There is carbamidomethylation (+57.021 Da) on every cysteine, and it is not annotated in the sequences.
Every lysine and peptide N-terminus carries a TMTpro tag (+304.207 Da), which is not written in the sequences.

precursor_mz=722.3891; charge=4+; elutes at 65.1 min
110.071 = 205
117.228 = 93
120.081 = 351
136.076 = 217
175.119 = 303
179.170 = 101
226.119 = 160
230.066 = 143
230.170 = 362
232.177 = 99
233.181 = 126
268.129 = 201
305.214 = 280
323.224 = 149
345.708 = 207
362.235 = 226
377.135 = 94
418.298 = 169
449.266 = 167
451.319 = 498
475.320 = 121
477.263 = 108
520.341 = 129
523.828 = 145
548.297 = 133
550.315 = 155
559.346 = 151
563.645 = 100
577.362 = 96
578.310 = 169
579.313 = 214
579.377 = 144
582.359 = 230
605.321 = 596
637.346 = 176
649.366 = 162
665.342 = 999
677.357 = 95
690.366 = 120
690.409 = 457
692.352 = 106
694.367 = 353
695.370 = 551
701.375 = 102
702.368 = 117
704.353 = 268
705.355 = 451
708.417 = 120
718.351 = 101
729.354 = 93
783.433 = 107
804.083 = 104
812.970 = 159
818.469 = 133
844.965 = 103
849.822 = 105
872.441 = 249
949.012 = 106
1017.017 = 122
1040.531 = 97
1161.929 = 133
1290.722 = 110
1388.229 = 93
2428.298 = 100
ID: none found

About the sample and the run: organism=Homo sapiens. The protease used was trypsin. Spectra were recorded on Orbitrap Exploris 480 using HCD fragmentation.